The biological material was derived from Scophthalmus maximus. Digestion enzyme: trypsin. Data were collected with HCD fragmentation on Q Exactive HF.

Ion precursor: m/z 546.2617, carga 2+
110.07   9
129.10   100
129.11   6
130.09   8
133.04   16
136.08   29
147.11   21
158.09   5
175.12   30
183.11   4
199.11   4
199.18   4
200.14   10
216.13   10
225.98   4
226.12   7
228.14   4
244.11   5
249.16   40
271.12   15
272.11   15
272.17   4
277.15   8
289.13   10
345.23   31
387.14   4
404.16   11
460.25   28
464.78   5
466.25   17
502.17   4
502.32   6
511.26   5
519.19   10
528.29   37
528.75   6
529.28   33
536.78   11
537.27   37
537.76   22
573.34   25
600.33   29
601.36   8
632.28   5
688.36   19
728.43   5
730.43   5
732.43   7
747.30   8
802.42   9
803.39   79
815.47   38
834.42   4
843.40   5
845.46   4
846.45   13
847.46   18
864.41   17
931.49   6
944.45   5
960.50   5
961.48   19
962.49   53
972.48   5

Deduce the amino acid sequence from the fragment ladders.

Precursor (2+) at m/z 546.2617: neutral mass 1090.509 Da.

y series, reading in from the C-terminus, initial value water plus a proton (19.018):
y1 175.12: +156.10 = R
y3 345.23: +170.11 = a gap (could be A + V, or G + L/I, in either order)
y4 460.25: +115.02 = maybe D
y5 573.34: +113.09 = L/I
y6 688.36: +115.02 = D
y7 803.39: +115.03 = D
y8 931.49: +128.10 = K
Whole peptide (MH+) minus the last y ion: 160.03 = C(+57.02)

b series | from N-terminus | start H+ (1.007):
b2 289.13: +288.12 = a gap (could be C(+57.02) + K, in either order)
b3 404.16: +115.03 = D
b4 519.19: +115.03 = D
b5 632.28: +113.09 = L/I
b6 747.30: +115.02 = maybe D
(MH+ - H2O) less the final b ion: 326.21 = a gap (residues unknown)

Sequence with mass gaps: C(+57.02)KDDL[115.02 Da][170.11 Da]R. Read L as L or I.

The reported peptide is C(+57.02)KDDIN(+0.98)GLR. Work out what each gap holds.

115.02: N(+0.98), 115.027 by calculation
170.11: GL, 170.106 by calculation
Whole peptide: calculated 1090.508 Da, measured 1090.509.

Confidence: 0.99
Fragment matches:
imm R	129.11
a1	133.04
y1-NH3	158.09
y1	175.12
b2-H2O	271.12
b2-NH3	272.11
b2	289.13
y3	345.23
b3-NH3	387.14
b3	404.16
y4	460.25
y8++	466.25
b4-NH3	502.17
b4	519.19
p-NH3++	537.76
y5	573.34
b5	632.28
y6	688.36
b6	747.30
y7	803.39
y8	931.49